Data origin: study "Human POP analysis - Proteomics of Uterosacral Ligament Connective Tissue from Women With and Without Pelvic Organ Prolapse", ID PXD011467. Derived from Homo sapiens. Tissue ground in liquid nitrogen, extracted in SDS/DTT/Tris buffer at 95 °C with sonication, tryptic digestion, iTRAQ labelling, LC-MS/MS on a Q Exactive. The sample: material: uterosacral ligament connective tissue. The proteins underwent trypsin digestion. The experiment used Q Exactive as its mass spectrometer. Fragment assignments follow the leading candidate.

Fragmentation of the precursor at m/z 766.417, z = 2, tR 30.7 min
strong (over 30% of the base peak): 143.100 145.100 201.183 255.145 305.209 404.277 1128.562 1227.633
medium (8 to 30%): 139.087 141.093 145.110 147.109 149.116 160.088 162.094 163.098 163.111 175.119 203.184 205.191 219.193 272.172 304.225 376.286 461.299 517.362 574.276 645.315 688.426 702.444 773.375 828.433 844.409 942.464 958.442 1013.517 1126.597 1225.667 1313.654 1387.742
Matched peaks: 175.119: y1, 272.172: y2, 574.276: y5, 645.315: y6, 773.375: y7, 844.409: y8, 958.442: y9, 1128.562: y11, 404.277: b1, 461.299: b2, 688.426: b4, 255.145: y2-NH3, 376.286: a1
Best hit: [iTRAQ8plex]-VGLNAQAAC[Carbamidomethyl]APR - very strong, 99%
Monoisotopic mass: 1530.8244 Da; Share of listed intensity explained: 36%; Bonds covered: 9 of 11; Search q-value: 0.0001; Protein: Nestin (NES, P48681); Position in protein: 149-160; Protein's organism: Homo sapiens
Probably co-isolated: [iTRAQ8plex]-VLANPGNSQVAR/2 at m/z 765.44, with 517.362: b2, 702.444: b4, 828.433: y8, 1013.517: y10, 1126.597: y11